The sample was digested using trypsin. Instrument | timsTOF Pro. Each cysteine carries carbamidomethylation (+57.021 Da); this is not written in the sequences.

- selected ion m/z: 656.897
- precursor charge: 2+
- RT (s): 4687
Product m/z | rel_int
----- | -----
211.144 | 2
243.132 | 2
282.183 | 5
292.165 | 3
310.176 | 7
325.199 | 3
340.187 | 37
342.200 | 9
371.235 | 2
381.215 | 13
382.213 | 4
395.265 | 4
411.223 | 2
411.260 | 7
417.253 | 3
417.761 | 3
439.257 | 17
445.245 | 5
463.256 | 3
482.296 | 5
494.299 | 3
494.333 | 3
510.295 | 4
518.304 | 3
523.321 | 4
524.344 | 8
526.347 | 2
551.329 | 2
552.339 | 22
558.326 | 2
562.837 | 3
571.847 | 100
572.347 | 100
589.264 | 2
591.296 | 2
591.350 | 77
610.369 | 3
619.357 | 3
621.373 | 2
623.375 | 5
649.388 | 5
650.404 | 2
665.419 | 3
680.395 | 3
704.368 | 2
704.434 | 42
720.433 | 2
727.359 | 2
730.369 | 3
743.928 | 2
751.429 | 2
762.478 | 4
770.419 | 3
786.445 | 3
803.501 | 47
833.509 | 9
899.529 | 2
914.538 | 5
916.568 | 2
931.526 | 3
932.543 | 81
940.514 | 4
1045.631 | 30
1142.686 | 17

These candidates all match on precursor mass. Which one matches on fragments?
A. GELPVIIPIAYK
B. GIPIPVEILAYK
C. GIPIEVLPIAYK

Choose C, GIPIEVLPIAYK. Matched b and y ions per candidate: 5 for A, 8 for B and 12 for C.

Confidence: 99%
Peak assignments:
| m/z | ion |
|---|---|
| 571.847 | y10++ |
| 572.347 | y10++ isotope |
| 932.543 | y8 |
| 591.350 | y5 |
| 803.501 | y7 |
| 704.434 | y6 |
| 340.187 | int. PIE |
| 1045.631 | y9 |
| 552.339 | int. PIEVL |
| 439.257 | int. PIEV |
| 1142.686 | y10 |
| 381.215 | y3 |
| 310.176 | y2 |
| 482.296 | a5 |
| 914.538 | y8-H2O |
| 445.245 | int. PIAY |
| 282.183 | int. PIA |
| 510.295 | b5 |
| 523.321 | y9++ |
| 395.265 | int. LPIA |
| 562.837 | y10-H2O++ |
| 292.165 | y2-H2O |
| 494.299 | y4 |
| 211.144 | int. IP |
| 243.132 | int. IE |